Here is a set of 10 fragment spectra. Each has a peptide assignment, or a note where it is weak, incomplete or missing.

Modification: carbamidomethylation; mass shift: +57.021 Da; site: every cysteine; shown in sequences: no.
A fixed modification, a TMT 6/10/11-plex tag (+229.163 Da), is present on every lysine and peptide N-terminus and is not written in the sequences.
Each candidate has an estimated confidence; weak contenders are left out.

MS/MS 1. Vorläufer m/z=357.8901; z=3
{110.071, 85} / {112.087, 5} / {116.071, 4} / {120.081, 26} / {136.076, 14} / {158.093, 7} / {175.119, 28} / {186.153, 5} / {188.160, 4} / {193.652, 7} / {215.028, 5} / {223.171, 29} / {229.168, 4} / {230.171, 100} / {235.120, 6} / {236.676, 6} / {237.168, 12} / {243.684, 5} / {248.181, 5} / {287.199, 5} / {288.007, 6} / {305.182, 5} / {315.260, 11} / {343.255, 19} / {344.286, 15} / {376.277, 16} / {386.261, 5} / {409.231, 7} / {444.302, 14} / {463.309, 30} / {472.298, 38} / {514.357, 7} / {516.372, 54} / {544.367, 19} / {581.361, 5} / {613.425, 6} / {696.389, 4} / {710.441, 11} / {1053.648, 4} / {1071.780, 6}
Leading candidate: no reliable match

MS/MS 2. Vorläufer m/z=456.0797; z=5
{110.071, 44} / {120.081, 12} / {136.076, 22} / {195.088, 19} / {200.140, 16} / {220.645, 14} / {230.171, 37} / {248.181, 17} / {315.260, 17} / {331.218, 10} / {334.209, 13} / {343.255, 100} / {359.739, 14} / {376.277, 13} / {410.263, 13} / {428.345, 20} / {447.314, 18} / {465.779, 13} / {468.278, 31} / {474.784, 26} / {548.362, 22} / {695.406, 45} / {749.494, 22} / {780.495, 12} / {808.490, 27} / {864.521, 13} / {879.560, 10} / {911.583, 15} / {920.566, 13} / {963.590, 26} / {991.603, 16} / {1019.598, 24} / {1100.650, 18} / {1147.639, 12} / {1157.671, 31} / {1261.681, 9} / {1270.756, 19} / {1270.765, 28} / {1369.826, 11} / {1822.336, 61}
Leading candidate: LHSLQVLVLSNNALRTLR
How sure: 55%
Not ruled out: none
Explained peaks:
mz,ion
1157.671,y10
1369.826,y12 +LV
343.255,b1 +L
808.490,b5
315.260,a1
780.495,a5
110.071,imm. H
230.171,cleaved tag

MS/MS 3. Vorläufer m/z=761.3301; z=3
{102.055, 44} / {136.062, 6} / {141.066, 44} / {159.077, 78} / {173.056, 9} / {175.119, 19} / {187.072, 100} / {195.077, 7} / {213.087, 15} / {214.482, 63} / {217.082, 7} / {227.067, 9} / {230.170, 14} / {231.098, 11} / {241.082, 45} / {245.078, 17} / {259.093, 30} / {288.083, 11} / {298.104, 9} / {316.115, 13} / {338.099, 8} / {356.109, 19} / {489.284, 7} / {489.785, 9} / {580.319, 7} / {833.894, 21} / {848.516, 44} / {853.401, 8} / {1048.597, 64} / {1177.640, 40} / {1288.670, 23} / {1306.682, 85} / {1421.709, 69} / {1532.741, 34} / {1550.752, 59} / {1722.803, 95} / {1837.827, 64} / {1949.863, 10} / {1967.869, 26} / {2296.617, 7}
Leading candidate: no peptide assigned

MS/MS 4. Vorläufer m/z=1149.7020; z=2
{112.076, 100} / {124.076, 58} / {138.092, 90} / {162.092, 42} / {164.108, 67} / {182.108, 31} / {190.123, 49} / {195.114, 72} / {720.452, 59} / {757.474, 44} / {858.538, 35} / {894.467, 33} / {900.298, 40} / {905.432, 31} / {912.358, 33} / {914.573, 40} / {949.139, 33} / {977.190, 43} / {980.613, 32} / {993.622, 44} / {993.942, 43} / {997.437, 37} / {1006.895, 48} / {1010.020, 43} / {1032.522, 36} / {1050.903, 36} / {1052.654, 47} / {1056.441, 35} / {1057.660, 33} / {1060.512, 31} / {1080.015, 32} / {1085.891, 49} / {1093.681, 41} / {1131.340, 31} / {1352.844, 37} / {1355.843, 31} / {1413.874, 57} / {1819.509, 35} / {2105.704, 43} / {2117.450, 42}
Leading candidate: no peptide assigned

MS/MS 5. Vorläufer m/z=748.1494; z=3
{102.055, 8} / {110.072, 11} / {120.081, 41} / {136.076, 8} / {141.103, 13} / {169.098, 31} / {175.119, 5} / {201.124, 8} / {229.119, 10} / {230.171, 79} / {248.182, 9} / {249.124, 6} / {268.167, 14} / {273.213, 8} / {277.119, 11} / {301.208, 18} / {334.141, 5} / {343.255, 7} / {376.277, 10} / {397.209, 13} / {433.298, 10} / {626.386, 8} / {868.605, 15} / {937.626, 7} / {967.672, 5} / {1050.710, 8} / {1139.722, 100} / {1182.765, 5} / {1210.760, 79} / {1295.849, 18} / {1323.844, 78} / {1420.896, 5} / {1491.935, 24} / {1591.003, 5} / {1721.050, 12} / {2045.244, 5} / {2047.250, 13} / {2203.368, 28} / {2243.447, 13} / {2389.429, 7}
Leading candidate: LILAQKLSELAVEK
How sure: 30%
Not ruled out: none
Explained peaks:
mz,ion
376.277,y1 +K
343.255,b1 +L
102.055,imm. E
230.171,cleaved tag

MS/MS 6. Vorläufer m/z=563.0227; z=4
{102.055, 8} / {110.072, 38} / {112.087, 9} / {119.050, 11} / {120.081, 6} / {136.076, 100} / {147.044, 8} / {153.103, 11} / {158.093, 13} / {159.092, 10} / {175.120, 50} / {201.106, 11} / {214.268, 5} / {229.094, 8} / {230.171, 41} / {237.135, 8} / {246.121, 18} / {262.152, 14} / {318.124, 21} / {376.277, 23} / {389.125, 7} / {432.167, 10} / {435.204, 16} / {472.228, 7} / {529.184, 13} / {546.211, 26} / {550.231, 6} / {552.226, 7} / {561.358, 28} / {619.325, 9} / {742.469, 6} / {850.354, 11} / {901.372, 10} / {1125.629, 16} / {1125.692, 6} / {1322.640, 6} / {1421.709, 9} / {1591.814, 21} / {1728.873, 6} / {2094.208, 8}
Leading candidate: no confident match

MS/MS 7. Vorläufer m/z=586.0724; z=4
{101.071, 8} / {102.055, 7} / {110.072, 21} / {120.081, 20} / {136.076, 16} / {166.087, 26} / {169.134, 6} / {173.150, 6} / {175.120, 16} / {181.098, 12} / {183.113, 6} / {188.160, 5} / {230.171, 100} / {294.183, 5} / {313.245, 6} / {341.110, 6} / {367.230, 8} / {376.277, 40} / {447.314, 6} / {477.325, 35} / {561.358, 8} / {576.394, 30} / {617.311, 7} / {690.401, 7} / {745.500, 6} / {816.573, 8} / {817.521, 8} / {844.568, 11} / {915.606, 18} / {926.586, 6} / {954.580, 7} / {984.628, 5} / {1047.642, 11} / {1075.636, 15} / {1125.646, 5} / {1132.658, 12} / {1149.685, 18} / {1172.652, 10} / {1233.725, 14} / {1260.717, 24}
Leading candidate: unknown

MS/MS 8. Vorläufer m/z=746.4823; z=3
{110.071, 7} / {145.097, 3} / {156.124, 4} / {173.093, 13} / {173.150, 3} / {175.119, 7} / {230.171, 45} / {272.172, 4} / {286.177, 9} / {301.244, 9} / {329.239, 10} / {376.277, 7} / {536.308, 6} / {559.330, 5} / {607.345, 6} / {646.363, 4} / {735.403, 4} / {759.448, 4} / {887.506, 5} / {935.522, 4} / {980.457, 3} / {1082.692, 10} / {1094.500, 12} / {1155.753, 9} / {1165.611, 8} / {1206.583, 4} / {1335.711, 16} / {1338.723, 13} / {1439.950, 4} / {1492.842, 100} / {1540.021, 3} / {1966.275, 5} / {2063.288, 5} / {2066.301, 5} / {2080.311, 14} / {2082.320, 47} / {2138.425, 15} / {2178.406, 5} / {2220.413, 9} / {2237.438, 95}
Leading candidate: unknown

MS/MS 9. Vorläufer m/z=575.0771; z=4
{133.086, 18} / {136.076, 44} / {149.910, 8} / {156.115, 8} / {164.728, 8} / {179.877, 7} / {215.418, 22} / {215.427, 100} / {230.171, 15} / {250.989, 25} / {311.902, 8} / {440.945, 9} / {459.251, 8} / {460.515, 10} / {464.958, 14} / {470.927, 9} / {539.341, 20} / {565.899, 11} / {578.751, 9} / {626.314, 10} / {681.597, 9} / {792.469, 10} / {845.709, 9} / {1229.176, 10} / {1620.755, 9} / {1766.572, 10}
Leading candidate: no confident match

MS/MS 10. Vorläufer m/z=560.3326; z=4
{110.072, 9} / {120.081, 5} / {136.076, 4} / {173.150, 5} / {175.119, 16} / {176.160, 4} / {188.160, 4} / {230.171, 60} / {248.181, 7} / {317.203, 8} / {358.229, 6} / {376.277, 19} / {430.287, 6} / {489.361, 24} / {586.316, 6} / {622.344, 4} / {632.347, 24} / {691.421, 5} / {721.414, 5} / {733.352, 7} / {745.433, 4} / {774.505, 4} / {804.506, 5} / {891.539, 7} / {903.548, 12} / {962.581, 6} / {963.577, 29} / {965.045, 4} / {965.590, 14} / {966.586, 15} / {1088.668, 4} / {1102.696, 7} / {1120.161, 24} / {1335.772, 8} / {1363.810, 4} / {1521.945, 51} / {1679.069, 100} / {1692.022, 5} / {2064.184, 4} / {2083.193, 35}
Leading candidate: QLQTKYDELKER
How sure: 70%
Not ruled out: none
Explained peaks:
mz,ion
175.119,y1 +R
774.505,y4 +LKE
903.548,y5 +E
358.229,b1 +Q
1335.772,b7
2064.184,b11
136.076,imm. Y
230.171,cleaved tag

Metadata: Sample species: Homo sapiens. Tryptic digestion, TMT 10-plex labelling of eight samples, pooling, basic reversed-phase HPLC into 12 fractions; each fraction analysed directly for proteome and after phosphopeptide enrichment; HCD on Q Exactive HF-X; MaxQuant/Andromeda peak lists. Protein cleavage by trypsin. The spectra were recorded on Q Exactive HF-X. Fragment m/z values are singly charged equivalents where a charge could be assigned, and as recorded otherwise.